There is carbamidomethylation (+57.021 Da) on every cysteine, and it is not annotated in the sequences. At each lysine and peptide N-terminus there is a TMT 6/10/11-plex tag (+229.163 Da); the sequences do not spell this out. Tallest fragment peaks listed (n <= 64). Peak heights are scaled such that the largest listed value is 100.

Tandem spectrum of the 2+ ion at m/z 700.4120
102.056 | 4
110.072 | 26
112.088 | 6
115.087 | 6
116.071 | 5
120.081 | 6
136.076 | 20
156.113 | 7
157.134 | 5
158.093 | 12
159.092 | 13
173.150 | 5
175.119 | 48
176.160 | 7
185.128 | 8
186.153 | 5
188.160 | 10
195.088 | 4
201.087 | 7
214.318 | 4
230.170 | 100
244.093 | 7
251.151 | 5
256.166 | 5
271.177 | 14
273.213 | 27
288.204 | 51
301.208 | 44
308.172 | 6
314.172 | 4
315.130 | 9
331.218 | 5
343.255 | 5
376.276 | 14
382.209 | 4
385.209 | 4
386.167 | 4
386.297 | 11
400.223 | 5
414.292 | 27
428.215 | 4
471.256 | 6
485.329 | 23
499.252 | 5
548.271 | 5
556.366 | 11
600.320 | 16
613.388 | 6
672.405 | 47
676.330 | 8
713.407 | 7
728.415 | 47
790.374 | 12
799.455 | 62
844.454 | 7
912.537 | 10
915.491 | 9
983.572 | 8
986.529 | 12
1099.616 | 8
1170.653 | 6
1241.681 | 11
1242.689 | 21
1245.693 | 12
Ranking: {"ALAAGDAIAEIR": "very strong"}
Elemental formula: C58[13C]4H107N16[15N]O19; Monoisotopic mass: 1398.8034 Da; Mass error: +4.3 ppm; Matched intensity: 71%; Backbone bonds with an ion: 11 of 11; Measured neutral mass: 1398.809 Da
Peak annotations:
intact tag	230.170
b7	799.455
y2	288.204
y1	175.119
b6	728.415
y6	672.405
b1	301.208
b2	414.292
a1	273.213
b3	485.329
y2-NH3	271.177
y1-NH3	158.093
y10	986.529
b4	556.366
a2	386.297
b8	912.537
y9	915.491
int. AAGD	315.130
int. LA	185.128
y11	1099.616
b9	983.572
int. AGD	244.093
int. AE	201.087
y8	844.454
y4-NH3	471.256
b5	613.388
R-NH3 immonium	112.088
y3-NH3	400.223
int. LA-CO	157.134
int. LAA	256.166
E immonium	102.056
int. IAE	314.172
int. AIAE	385.209

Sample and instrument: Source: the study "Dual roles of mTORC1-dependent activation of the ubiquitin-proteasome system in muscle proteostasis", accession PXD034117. Derived from Mus musculus. Conditions of this sample: material: skeletal muscle. Proteins were digested with trypsin. Acquisition instrument: Q Exactive HF.